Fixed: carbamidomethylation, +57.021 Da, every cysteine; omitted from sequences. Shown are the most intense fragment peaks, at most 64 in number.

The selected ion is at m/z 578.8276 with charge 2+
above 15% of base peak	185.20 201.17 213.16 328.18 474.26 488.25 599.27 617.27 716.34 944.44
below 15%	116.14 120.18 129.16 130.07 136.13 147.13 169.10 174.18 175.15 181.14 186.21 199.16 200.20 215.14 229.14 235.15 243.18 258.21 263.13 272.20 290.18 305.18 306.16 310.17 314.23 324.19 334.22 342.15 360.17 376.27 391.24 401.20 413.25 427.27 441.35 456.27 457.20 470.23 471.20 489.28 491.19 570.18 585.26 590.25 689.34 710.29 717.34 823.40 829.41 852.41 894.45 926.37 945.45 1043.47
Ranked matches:
1. LVDIVEPTE[+14.0157]K (0.90)
Precursor mass error: +1.7 ppm
Share of listed intensity explained: 70%
Backbone bonds with an ion: 9 of 9
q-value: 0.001
Order taken from the database: none
Peak identities: {"y1": 147.13, "y2": 290.18, "y3": 391.24, "y4": 488.25, "y5": 617.27, "y6": 716.34, "y7": 829.41, "y8": 944.44, "y9": 1043.47, "b2": 213.16, "b3": 328.18, "b4": 441.35, "y1-H2O": 129.16, "y2-H2O": 272.20, "y4-H2O": 470.23, "y5-H2O": 599.27, "y8-H2O": 926.37, "b3-H2O": 310.17, "a2": 185.20, "a4": 413.25, "y4 isotope": 489.28, "y6 isotope": 717.34, "y8 isotope": 945.45}

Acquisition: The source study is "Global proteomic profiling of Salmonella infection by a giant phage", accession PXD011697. The sample is from Salmonella phage SPN3US. The sample: material: cells; medium: M9CA medium with glucose. The peptides come from proteins digested with trypsin. These spectra were measured on Orbitrap Fusion Lumos. Expect fragment mass errors of up to 0.5 m/z.